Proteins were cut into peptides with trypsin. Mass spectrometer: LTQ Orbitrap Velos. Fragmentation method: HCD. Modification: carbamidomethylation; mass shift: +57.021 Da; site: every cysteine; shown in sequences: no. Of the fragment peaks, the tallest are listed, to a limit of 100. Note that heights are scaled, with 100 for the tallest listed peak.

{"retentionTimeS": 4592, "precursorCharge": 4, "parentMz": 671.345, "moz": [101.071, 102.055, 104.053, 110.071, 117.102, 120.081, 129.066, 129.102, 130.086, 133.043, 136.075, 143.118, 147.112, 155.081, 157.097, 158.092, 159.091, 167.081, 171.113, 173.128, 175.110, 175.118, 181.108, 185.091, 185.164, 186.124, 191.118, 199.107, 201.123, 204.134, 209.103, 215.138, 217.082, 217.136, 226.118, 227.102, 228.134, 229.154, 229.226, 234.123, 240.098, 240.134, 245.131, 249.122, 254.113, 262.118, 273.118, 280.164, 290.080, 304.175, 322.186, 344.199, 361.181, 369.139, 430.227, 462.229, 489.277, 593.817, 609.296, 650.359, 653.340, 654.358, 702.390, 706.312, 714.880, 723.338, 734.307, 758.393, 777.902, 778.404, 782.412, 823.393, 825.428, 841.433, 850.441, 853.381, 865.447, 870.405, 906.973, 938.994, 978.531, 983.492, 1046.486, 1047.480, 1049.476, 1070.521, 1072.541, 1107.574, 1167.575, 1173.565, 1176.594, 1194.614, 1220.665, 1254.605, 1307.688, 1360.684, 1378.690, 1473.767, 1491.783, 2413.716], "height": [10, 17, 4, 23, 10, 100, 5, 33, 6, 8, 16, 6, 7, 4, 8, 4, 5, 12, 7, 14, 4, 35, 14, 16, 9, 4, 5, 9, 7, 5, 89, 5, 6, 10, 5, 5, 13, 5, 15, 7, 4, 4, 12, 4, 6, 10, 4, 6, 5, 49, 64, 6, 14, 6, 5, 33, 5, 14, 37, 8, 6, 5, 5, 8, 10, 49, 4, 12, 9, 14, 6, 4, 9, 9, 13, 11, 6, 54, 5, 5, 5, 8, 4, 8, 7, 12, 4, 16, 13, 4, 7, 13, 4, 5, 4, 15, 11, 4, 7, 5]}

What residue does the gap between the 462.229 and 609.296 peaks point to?
With a residue mass of 147.068, phenylalanine (F) matches the gap of 147.067.

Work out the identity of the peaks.
y1 +R 175.118, y3 +AD 361.181, y4 +T 462.229, y5 +F 609.296, y6 +N 723.338, y7 +F 870.405, y8 +I 983.492, y9 +S 1070.521, y10 +P 1167.575, y11 +S 1254.605, y23+++ 825.428, b2 +HA 209.103, b3 +I 322.186, b12++ 593.817, b13++ +L 650.359, b14++ +E 714.880, b15++ +S 758.393, b17++ +PS 850.441, b18++ +I 906.973, y1-NH3 158.092, y2-NH3 273.118, y6-NH3 706.312, y7-NH3 853.381, b3-H2O 304.175, b17-H2O++ 841.433, a2 181.108, internal GL-CO 143.118, internal GP 155.081, internal PS-CO 157.097, internal PS-H2O 167.081, internal GL 171.113, internal SI-CO 173.128, internal PS 185.091, internal SI 201.123, internal ES 217.082, internal FN-CO 234.123, internal FT 249.122, internal FN 262.118, immonium E 102.055, immonium H 110.071, immonium F 120.081

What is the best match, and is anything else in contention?
HAIPSAERGPGLLESPSIFNFTADR
Match confidence: very strong, 99%